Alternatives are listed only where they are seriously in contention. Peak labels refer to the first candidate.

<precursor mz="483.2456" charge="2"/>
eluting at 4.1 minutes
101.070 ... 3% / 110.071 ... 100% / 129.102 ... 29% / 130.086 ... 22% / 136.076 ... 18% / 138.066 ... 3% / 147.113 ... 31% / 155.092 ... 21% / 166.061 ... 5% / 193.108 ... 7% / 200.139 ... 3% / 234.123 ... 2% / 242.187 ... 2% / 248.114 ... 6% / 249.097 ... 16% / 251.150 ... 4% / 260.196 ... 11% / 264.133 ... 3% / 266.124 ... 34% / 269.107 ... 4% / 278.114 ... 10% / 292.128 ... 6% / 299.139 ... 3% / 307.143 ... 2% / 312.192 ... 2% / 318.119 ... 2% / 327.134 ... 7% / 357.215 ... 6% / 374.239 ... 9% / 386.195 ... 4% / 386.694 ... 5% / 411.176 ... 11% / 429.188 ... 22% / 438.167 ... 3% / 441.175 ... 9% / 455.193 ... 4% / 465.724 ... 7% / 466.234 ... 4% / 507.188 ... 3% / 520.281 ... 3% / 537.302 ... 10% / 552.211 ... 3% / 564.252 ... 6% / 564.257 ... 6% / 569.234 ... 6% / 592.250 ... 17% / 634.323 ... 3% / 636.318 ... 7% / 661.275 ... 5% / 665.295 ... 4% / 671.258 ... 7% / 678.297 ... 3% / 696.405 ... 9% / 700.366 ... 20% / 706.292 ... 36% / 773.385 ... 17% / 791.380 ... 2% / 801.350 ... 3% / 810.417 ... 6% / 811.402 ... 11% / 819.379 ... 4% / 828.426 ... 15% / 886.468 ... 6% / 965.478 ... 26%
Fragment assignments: y1 +K (147.113); y2 +L (260.196); y3 +N (374.239); y4 +Y (537.302); y5 +Y (700.366); y6 +Q (828.426); b2 +HQ (266.124); b3 +Y (429.188); b4 +Y (592.250); b5 +N (706.292); b6 +L (819.379); y1-H2O (129.102); y1-NH3 (130.086); y2-H2O (242.187); y3-NH3 (357.215); y4-NH3 (520.281); y6-NH3 (811.402); b2-H2O (248.114); b2-NH3 (249.097); b3-H2O (411.176); a4 (564.257); a5 (678.297); a6 (791.380); parent (965.478); internal QY-CO (264.133); internal YN (278.114); internal QY (292.128); internal YY-CO (299.139); internal YY (327.134); internal YYN (441.175); internal QYY (455.193); internal QYYN (569.234); Imm-Q (101.070); Imm-H (110.071); Imm-Y (136.076)
Best hit: HQYYNLK, probability 85% or HQYYNIK, probability 15%
Share of listed intensity explained: 77%; Bonds covered: 6 of 6; Measured neutral mass: 964.477 Da; Stretches of unproven order: none

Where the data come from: Protease for the digest: trypsin. Measured on Orbitrap Fusion Lumos.